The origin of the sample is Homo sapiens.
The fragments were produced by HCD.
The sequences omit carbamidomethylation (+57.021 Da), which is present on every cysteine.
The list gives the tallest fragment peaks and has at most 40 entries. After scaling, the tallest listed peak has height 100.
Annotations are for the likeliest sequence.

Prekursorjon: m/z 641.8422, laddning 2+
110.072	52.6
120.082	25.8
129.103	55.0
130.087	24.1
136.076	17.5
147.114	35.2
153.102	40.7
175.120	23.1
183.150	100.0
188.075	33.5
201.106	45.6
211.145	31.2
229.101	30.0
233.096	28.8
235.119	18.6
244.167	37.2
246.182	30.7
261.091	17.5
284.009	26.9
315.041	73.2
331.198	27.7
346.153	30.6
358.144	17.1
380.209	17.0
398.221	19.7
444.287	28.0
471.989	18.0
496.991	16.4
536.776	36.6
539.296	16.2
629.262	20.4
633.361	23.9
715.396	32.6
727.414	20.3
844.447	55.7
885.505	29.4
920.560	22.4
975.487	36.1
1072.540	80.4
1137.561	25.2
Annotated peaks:
  147.114 y1
  244.167 y2
  331.198 y3
  444.287 y4
  715.396 y7
  844.447 y8
  975.487 y9
  1072.540 y10
  536.776 y10++
  211.145 b2
  129.103 y1-H2O
  130.087 y1-NH3
  183.150 a2
  358.144 PME internal
  629.262 PMEGVD internal
Best hit: PLPMEGVDISPK
Estimated probability: 99%
Close rivals: none
Modifications: none | Molecular formula: C57H95N13O18S | Error: +4.7 ppm | Cleavages seen: 8 of 11 | Protein's organism: Homo sapiens | Measured neutral mass: 1281.670 Da | Order not fixed by the main ion series: P1-L2, G6-D8